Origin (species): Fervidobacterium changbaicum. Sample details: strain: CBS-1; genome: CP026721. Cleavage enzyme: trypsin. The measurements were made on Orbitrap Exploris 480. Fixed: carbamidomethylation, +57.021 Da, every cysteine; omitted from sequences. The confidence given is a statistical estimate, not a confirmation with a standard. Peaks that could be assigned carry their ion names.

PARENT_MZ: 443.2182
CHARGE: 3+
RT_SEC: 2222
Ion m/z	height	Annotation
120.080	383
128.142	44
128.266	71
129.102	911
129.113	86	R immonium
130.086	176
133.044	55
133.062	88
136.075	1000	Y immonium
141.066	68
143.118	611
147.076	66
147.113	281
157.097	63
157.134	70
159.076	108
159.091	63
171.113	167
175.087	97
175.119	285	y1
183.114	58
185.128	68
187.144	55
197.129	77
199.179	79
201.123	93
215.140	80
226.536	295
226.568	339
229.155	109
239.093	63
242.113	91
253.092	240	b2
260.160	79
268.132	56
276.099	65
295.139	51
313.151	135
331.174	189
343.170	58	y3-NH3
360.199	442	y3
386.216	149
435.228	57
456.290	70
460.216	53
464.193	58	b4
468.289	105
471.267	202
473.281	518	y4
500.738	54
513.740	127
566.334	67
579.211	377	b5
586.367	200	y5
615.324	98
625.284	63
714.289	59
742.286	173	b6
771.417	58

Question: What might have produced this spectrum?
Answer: HDPNDYLIGQR (0.99)

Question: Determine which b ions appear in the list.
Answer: b2, b4, b5 and b6.

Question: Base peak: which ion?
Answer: m/z 136.075 is assigned as Y immonium, that is, the immonium ion of tyrosine.